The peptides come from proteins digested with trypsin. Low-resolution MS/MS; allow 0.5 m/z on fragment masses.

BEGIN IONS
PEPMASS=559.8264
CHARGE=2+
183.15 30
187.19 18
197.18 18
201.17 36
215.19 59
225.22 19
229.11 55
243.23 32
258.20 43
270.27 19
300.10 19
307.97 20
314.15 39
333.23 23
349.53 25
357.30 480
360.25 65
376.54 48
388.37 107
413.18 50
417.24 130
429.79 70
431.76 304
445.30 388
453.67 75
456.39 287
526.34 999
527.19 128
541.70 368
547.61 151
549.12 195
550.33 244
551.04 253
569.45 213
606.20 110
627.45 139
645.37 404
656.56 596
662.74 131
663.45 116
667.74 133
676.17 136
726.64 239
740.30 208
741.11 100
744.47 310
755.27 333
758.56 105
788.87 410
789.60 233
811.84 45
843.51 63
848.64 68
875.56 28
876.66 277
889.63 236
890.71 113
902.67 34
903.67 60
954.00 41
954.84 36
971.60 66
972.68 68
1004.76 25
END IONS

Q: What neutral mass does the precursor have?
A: Mass (neutral) 1117.638 Da, computed as (m/z − 1.00728) × 2.

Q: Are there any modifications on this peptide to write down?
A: No reportable modification.

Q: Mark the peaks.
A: 215.19 (a_2) | 225.22 (b_2-H2O) | 357.30 (y_3) | 445.30 (b_4-H2O) | 456.39 (y_4) | 550.33 (b_5) | 551.04 (precursor-H2O²⁺) | 569.45 (y_5) | 645.37 (b_6-H2O) | 656.56 (y_6) | 663.45 (b_6) | 744.47 (b_7-H2O) | 876.66 (y_8) | 971.60 (y_9-H2O)

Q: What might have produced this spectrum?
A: EIGYSIVPLK [confident]

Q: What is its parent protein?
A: SsrA-binding protein (smpB, A6QF90), residues 101 to 110.

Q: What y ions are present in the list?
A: y3, y4, y5, y6 and y8.

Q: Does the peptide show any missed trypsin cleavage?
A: None.